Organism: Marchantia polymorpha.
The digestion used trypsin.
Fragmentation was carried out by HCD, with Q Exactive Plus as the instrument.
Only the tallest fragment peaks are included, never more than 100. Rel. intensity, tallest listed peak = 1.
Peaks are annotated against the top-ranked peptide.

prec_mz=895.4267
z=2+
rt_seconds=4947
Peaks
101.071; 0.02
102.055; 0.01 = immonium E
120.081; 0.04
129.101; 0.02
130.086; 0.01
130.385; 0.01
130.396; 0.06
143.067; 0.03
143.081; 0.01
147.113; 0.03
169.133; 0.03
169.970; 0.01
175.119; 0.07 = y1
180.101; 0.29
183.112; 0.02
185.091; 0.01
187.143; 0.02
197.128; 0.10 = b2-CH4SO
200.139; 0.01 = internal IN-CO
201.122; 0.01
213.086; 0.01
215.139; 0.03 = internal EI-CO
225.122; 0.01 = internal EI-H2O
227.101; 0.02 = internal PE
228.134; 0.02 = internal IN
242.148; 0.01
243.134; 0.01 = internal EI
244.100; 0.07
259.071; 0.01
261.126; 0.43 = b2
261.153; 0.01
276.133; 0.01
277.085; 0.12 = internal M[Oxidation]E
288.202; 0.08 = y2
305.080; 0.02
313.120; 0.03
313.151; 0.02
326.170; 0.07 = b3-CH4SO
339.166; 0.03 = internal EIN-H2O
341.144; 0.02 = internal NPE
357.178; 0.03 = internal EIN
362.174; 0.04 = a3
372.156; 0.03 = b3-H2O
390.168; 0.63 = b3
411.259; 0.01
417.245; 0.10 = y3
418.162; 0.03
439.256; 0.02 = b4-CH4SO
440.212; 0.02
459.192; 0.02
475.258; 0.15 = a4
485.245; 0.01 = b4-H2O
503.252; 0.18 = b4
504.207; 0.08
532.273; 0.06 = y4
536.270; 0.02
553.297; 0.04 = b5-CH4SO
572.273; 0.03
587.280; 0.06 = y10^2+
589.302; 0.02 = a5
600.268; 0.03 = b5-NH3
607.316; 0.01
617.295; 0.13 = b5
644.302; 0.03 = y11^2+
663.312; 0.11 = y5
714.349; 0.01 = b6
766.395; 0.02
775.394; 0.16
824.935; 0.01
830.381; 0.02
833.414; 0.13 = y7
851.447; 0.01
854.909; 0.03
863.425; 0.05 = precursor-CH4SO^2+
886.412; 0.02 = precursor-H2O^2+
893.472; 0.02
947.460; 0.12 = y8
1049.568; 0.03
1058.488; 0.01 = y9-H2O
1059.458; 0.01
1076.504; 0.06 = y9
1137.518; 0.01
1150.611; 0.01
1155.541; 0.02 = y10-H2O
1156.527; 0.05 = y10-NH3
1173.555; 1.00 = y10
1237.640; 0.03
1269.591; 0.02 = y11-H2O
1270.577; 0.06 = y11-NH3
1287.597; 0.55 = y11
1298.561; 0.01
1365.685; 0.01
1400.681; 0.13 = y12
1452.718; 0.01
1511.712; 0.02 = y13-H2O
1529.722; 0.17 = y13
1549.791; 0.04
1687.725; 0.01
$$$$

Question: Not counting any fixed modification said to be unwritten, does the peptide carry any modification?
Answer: Yes, the peptide has oxidation on M2.

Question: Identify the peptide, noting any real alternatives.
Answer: IM[Oxidation]EINPENGIMDELR, probability 99%